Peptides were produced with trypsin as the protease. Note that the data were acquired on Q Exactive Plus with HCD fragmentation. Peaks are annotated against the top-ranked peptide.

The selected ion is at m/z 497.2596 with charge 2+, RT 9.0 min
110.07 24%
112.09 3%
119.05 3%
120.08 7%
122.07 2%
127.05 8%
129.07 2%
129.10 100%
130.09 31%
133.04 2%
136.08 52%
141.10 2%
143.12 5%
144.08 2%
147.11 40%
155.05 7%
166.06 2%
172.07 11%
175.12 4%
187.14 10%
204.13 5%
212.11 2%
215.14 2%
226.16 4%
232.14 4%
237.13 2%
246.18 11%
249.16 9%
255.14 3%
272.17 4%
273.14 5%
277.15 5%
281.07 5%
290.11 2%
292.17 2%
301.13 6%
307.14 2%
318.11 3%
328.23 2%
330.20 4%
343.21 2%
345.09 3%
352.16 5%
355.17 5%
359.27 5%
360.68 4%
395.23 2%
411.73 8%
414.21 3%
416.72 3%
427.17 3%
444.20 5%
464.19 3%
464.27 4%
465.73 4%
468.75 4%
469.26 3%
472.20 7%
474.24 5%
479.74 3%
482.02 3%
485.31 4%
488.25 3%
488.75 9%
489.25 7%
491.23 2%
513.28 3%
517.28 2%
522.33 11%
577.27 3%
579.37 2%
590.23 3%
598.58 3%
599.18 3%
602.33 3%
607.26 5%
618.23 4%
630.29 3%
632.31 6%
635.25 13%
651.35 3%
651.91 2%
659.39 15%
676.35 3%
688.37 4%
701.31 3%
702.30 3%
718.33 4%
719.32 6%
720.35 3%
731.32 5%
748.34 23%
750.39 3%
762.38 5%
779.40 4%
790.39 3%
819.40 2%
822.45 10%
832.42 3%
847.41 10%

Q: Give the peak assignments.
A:
129.10 y(1)-H2O
136.08 immonium Y
147.11 y(1)
130.09 y(1)-NH3
110.07 immonium H
748.34 b(6)
659.39 y(5)
635.25 b(5)
246.18 y(2)
522.33 y(4)
172.07 b(2)
847.41 b(7)
822.45 y(6)
488.75 parent-NH3(2+)
249.16 internal YL-CO
411.73 y(6)(2+)
472.20 b(4)
155.05 b(2)-NH3
301.13 internal YH
444.20 a(4)
731.32 b(6)-NH3
273.14 internal YH-CO
607.26 a(5)
277.15 internal YL
359.27 y(3)
330.20 y(5)(2+)
468.75 y(7)(2+)
618.23 b(5)-NH3
577.27 internal YHYL
414.21 internal HYL
720.35 a(6)
488.25 parent-H2O(2+)
318.11 b(3)-NH3
144.08 a(2)
307.14 a(3)

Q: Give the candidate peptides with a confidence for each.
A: GNYHYLVK (99%)